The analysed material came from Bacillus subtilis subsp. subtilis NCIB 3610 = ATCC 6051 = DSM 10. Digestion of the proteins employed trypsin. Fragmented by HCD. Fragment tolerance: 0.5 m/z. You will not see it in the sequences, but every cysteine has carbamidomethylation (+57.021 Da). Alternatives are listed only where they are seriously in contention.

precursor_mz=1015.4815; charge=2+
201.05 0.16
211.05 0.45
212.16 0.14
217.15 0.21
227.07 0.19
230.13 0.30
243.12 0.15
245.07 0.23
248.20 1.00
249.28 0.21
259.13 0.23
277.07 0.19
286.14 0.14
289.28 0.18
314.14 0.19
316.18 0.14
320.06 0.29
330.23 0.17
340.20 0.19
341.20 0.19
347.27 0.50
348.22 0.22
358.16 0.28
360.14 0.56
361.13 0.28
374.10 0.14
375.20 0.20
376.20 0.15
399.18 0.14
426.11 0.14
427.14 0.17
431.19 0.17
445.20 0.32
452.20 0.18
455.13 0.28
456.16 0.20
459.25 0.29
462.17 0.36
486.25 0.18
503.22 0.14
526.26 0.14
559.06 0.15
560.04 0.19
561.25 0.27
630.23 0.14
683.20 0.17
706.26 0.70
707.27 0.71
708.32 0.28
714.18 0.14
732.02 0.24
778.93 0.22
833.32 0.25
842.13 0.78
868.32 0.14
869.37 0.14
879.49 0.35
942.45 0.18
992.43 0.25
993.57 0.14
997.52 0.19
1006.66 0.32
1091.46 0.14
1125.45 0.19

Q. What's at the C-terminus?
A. Lysine [K].

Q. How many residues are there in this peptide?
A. 16 residues.

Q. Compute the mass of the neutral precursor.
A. 2028.948 Da, the result of (m/z minus 1.00728) times 2.

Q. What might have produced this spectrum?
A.
1. EM[Oxidation]VQCQFVIFGNWLDK (confidence 99%)

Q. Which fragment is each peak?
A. {"y2-NH3": 245.07, "b2-H2O": 259.13, "b2": 277.07, "b3-H2O or y3-NH3": 358.16, "y3": 375.20, "b4-H2O": 486.25, "y4": 561.25, "y7": 879.49, "y8": 992.43, "y8 M+1": 993.57, "parent-H2O^2": 1006.66, "y9": 1091.46}

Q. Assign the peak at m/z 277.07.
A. The ion observed at m/z 277.07 is b2. It represents the first 2 residues (EM), charge 1+.